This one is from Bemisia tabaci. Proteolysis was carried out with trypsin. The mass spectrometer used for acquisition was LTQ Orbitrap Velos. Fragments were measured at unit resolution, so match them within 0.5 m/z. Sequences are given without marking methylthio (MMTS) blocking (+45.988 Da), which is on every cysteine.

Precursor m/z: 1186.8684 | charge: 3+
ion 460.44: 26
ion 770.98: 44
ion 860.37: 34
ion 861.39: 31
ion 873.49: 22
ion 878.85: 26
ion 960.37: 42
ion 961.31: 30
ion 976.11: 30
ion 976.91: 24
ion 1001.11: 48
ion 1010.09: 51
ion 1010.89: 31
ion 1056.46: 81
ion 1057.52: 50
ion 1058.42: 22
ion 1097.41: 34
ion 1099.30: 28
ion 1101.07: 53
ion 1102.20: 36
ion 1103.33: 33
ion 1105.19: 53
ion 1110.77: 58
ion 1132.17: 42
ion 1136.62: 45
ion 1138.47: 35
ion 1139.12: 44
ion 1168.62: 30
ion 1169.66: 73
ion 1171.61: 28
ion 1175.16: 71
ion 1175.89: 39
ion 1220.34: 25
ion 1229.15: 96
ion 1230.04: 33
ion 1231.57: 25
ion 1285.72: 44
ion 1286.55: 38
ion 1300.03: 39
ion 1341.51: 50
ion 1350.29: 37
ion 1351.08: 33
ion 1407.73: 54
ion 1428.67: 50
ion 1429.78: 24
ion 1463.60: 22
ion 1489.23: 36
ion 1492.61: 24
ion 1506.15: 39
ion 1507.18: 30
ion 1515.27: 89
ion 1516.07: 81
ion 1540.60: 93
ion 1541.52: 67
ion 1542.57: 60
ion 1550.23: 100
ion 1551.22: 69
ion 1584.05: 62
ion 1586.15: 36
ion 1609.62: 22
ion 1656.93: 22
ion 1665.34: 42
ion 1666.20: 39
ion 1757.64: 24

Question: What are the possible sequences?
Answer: TQYHSQDELGQASYGHSEPFQAHSAVQDAAGNK [confident]

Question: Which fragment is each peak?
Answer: 1550.23 -> b28^2, 1229.15 -> y24^2, 1540.60 -> y15, 1515.27 -> y29^2, 1056.46 -> y30^3, 1541.52 -> y15 isotope, 1584.05 -> y30^2, 1110.77 -> y31^3, 1407.73 -> y27^2, 1101.07 -> y21^2, 1010.09 -> b18^2, 1428.67 -> b26^2, 1136.62 -> y22^2, 1285.72 -> y25^2, 960.37 -> y10, 1132.17 -> b20^2, 1665.34 -> y31^2, 1300.03 -> b23^2, 1350.29 -> y26^2, 1586.15 -> b29^2, 1138.47 -> b32^3, 1097.41 -> y11, 860.37 -> b7, 1168.62 -> y12, 961.31 -> y10 isotope, 976.11 -> y19^2, 878.85 -> y17^2, 460.44 -> y5, 1231.57 -> b22^2, 1220.34 -> y24-18^2, 1492.61 -> b27^2, 873.49 -> y9

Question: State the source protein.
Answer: Cuticle protein (BEMITA_LOCUS7661, A0A9P0ACN5), residues 78 to 110.

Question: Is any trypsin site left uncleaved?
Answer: No missed sites.

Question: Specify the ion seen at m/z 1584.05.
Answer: The peak at m/z 1584.05 is assigned to y30^2, which represents the last 30 residues (HSQDELGQASYGHSEPFQAHSAVQDAAGNK), charge 2+.

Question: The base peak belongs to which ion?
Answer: For m/z 1550.23, the assignment is b28^2: the first 28 residues (TQYHSQDELGQASYGHSEPFQAHSAVQD), charge 2+.